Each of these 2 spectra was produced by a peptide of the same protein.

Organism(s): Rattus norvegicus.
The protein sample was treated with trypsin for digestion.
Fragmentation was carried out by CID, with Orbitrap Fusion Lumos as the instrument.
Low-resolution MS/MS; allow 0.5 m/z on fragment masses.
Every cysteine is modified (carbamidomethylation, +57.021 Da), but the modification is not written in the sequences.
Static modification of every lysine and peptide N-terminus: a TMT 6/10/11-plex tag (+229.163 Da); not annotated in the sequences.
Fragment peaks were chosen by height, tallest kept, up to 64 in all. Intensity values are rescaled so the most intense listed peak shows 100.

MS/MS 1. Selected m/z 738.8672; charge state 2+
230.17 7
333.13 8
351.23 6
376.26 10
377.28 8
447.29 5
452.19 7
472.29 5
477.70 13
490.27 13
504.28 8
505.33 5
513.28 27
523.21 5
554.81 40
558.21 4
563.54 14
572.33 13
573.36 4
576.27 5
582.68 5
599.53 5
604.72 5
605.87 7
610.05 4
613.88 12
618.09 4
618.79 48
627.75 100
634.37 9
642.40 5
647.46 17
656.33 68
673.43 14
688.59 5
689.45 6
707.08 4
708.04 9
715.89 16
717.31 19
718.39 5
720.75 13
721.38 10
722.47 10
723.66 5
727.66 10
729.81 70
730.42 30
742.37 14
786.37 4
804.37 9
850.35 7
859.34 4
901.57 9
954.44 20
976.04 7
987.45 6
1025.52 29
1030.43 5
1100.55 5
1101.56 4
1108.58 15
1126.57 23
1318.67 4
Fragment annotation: y3 +QGF 351.23, y4 +T 452.19, y5 +A 523.21, y8 +DPD 850.35, y9 +H 987.45, y10 +L 1100.55, b2 +FL 490.27, b4 +HD 742.37, b6 +PD 954.44, b6++ 477.70, b7 +A 1025.52, b7++ 513.28, b8 +T 1126.57, b9++ +Q 627.75, b10++ +G 656.33, y3-H2O 333.13, y7-H2O 717.31, b2-H2O 472.29, b8-H2O 1108.58, b8-H2O++ 554.81, b9-H2O++ 618.79, parent-H2O++ 729.81, y7-H2O iso1 718.39
Proposed sequence: FLHDPDATQGF
Assignment confidence: 0.99

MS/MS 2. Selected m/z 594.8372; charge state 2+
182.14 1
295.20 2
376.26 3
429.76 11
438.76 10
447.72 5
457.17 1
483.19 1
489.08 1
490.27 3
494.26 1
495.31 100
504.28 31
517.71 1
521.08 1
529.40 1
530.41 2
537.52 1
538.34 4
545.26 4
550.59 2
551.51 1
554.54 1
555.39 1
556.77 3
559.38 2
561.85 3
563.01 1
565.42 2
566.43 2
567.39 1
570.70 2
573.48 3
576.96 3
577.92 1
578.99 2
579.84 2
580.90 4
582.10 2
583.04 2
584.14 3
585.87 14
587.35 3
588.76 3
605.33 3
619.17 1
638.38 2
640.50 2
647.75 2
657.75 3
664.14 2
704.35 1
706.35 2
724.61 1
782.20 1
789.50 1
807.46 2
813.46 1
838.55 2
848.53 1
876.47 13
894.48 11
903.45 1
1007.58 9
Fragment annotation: y2 +LY 295.20, y5 +TTS 584.14, b3 +LYV 605.33, b5 +TT 807.46, b6 +S 894.48, b7 +L 1007.58, b3-H2O 587.35, b6-H2O 876.47, parent-H2O++ 585.87
Proposed sequence: LYVTTSLY
Assignment confidence: 0.98

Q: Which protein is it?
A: Methanethiol oxidase (Selenbp1, Q8VIF7).

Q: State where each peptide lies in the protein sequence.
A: FLHDPDATQGF (255-265), LYVTTSLY (399-406).

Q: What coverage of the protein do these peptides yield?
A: 4% (19 of 472 residues).